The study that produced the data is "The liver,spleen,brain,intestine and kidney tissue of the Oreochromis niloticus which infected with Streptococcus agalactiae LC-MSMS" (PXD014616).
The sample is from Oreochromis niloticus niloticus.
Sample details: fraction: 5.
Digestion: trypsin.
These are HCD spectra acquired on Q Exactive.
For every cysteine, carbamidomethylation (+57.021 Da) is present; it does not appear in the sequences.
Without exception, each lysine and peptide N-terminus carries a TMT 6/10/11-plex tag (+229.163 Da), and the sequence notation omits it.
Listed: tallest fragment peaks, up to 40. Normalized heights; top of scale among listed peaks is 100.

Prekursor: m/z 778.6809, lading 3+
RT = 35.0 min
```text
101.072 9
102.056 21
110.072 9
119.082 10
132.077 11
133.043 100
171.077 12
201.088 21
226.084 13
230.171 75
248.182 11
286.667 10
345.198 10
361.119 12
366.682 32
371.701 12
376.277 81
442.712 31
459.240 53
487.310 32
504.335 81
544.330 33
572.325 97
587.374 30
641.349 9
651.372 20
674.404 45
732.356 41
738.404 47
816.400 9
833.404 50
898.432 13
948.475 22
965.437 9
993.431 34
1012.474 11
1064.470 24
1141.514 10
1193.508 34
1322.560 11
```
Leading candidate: DNICTCAEENCSM(+15.99)QK
Confidence in the match: very high
Alternatives: none
Modifications: oxidation on M13 | Formula: C85[13C]8H154N24[15N]2O35S4 | Monoisotopic mass: 2333.0162 Da | Precursor mass error: +2.0 ppm | Explained intensity: 86% | Bonds covered: 14 of 14 | Order taken from the database: none
Ions assigned:
376.277,y(1)
504.335,y(2)
651.372,y(3)
738.404,y(4)
898.432,y(5)
1012.474,y(6)
1141.514,y(7)
345.198,b(1)
459.240,b(2)
572.325,b(3)
732.356,b(4)
833.404,b(5)
993.431,b(6)
1064.470,b(7)
1193.508,b(8)
1322.560,b(9)
487.310,y(2)-NH3
587.374,y(3)-CH4SO
674.404,y(4)-CH4SO
948.475,y(6)-CH4SO
544.330,a(3)
965.437,a(6)
201.088,int AE
361.119,int CAE
101.072,imm(Q)
102.056,imm(E)
133.043,imm(C(cam))
230.171,intact tag